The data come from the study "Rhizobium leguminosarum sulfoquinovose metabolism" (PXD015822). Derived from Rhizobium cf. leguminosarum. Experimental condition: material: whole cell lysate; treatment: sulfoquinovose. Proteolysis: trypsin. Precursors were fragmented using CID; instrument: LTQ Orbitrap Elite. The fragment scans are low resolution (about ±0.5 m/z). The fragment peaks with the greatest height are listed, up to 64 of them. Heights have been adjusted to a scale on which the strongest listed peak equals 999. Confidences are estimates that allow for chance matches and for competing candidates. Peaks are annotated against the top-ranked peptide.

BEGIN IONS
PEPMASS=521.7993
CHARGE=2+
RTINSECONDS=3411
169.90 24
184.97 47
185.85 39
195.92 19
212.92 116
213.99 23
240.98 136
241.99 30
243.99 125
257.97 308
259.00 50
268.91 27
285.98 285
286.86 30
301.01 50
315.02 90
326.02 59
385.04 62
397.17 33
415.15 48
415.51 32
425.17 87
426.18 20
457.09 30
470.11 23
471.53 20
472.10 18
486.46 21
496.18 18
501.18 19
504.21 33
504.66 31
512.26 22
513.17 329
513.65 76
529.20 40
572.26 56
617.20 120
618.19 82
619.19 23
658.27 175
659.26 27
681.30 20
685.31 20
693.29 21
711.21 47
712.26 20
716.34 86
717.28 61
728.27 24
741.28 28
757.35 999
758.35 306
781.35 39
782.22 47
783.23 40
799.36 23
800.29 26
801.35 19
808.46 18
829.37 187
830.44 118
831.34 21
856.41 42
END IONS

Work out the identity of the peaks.
y2 243.99, y3 315.02, y5 529.20, y6 658.27, y7 757.35, y8 856.41, b2 285.98, b3 385.04, b6 728.27, b7 799.36, y5-17 512.26, b7-18 781.35, a2 257.97, y6 M+1 659.26, y7 M+1 758.35

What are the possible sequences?
WVVETLAPK [near certain, 99%]